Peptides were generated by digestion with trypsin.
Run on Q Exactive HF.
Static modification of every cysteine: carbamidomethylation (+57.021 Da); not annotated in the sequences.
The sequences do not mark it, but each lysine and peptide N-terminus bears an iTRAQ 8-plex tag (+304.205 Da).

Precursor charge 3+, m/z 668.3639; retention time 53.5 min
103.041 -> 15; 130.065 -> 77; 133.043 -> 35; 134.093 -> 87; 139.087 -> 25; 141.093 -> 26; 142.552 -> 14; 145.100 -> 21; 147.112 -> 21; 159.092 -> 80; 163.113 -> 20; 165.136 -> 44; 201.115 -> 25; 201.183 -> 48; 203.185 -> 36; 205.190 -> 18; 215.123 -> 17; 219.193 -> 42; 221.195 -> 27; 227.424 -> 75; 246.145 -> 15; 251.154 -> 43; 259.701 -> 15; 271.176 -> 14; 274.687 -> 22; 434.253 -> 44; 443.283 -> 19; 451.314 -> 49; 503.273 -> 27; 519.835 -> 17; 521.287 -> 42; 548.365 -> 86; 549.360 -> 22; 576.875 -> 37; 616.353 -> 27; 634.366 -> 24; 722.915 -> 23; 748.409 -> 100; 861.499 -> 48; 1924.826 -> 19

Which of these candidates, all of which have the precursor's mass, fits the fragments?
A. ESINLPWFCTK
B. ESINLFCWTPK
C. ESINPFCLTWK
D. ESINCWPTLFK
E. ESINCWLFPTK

B; ESINLFCWTPK. Match counts for b and y ions: 6 for A, 8 for B, 5 for C, 5 for D and 5 for E.

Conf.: high, 99%
Peak assignments:
mz,ion
451.31,y1
548.37,y2
274.69,y2++
434.25,b1
521.29,b2
634.37,b3
748.41,b4
861.50,b5
503.27,b2-H2O
616.35,b3-H2O
133.04,Imm-C(cam)
159.09,Imm-W